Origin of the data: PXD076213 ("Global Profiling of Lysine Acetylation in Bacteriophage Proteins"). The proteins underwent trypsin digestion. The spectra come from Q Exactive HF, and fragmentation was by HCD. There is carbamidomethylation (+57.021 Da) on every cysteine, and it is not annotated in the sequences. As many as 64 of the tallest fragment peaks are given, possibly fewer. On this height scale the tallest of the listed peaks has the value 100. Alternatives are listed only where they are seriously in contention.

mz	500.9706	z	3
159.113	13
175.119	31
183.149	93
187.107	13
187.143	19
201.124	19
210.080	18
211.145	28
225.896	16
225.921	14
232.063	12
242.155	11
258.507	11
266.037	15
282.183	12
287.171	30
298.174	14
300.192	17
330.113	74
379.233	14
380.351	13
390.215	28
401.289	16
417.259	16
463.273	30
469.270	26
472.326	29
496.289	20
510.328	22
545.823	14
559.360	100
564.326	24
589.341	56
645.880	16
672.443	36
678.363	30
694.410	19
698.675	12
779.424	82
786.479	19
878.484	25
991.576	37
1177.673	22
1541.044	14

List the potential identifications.
LPISVLVTNFNRK (confidence 99%)

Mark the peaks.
{"183.149": "a2", "779.424": "y6", "589.341": "y10++", "991.576": "y8", "463.273": "y12+++", "678.363": "y5", "211.145": "b2", "390.215": "y6++", "878.484": "y7", "564.326": "y4", "510.328": "b5", "1177.673": "y10", "496.289": "y8++", "201.124": "int IS", "694.410": "y12++", "300.192": "int ISV", "645.880": "y11++", "417.259": "y3", "545.823": "y9++", "187.107": "int SV", "159.113": "int SV-CO", "282.183": "int ISV-H2O"}